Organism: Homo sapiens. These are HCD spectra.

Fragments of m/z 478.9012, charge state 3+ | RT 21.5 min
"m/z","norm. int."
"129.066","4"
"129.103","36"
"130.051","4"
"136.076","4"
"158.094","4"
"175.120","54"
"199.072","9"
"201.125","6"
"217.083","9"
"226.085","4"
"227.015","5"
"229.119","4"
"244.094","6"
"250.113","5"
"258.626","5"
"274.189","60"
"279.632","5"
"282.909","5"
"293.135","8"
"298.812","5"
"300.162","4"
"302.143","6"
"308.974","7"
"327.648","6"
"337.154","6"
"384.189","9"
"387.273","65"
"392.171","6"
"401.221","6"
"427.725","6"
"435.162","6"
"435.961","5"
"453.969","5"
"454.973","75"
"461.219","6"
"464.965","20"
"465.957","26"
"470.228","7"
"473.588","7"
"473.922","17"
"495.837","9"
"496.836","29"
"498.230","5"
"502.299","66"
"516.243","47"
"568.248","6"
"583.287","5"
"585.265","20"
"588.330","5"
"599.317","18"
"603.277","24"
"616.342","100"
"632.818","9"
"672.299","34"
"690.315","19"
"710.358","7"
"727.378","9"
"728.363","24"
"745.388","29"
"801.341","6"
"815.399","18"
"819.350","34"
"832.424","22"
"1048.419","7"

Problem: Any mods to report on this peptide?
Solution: Nope.

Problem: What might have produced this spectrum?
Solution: KGSQDSSENDLVR
P(correct): 99%

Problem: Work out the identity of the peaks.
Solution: 616.342 = y5+, 502.299 = y4+, 387.273 = y3+, 274.189 = y2+, 175.120 = y1+, 516.243 = b5+, 672.299 = b7-H2O+, 819.350 = b8+, 745.388 = y6+, 603.277 = b6+, 728.363 = y6-NH3+, 832.424 = y7+, 585.265 = b6-H2O+, 690.315 = b7+, 599.317 = y5-NH3+, 815.399 = y7-NH3+, 727.378 = y6-H2O+, 199.072 = internal SE-H2O, 217.083 = internal SE, 384.189 = b4-NH3+, 293.135 = b6-H2O++, 1048.419 = b10+, 401.221 = b4+, 201.125 = internal DL-CO, 801.341 = b8-H2O+, 244.094 = internal QD, 302.143 = b6++, 498.230 = b5-H2O+, 250.113 = b5-NH3++, 258.626 = b5++, 158.094 = y1-NH3+, 229.119 = internal DL, 300.162 = y5-NH3++

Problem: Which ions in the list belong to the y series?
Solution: y1, y2, y3, y4, y5, y6 and y7.

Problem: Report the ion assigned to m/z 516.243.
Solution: mz=516.243; ion=b5+; description=the first 5 residues (KGSQD), charge 1+

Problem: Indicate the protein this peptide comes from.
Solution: Villin-like protein (VILL, O15195), residues 760 to 772.

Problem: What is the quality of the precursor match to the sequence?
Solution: Against the calculated m/z of 478.8988, the error is +5.0 ppm.